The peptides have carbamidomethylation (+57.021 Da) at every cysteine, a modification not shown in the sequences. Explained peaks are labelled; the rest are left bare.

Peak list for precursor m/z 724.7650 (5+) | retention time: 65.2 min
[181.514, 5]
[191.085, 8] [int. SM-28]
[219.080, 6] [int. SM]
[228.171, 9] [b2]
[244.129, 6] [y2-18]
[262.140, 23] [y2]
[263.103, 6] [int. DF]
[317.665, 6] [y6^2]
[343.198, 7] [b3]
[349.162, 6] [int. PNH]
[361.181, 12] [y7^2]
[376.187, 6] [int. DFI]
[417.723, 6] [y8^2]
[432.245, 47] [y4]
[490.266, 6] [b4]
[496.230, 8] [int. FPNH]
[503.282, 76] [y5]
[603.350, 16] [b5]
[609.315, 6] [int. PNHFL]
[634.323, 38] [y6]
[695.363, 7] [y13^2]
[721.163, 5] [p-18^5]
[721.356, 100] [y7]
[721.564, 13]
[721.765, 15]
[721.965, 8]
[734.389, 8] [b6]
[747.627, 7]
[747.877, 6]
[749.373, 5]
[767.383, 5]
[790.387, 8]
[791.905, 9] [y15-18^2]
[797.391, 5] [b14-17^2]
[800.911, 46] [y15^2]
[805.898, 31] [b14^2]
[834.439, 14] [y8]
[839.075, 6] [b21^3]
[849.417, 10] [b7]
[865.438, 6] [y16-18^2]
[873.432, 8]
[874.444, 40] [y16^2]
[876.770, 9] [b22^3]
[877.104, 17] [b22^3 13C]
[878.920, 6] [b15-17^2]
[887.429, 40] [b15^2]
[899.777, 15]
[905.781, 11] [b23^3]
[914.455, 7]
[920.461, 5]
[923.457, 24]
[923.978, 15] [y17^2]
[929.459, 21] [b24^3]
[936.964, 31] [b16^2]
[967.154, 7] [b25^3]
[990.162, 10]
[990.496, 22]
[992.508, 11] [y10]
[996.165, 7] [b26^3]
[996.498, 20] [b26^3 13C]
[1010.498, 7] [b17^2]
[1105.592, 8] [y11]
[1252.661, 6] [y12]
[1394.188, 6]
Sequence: VKDFIMDFDKLNSGYVFPNHFLSALSMAGIDK
Conf.: 0.99
Mods: none | Elemental formula: C167H251N39O47S2 | Theoretical neutral mass: 3618.7891 Da | Precursor mass error: -0.1 ppm | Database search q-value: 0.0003 | From protein: Uncharacterized protein (CHLRE_02g142126v5, A8JDK1) | Location: 25-56 | Organism: Chlamydomonas reinhardtii | Order not shown by the fragments: V1-K2, F8-G14, P18-N19, G29-I30, D31-K32

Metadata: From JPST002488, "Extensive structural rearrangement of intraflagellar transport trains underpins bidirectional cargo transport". Derived from Chlamydomonas reinhardtii. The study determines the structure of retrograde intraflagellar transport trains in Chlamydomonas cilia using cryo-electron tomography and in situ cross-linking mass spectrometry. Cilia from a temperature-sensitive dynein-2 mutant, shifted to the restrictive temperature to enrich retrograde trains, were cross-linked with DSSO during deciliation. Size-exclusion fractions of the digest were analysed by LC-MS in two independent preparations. Sample details: strain: CC-4422 (dhc1b-3, mt+); genotype: dhc1b-3 temperature-sensitive dynein-2 heavy chain mutant; material: cilia; treatment: 34 °C for 10 hours, in situ DSSO cross-linking; medium: Tris-acetate-phosphate (TAP); extract: DSSO cross-linked peptides, size exclusion chromatography fraction; fraction: SEC B2. The digesting enzyme was trypsin. The mass spectrometer used for acquisition was Orbitrap Eclipse.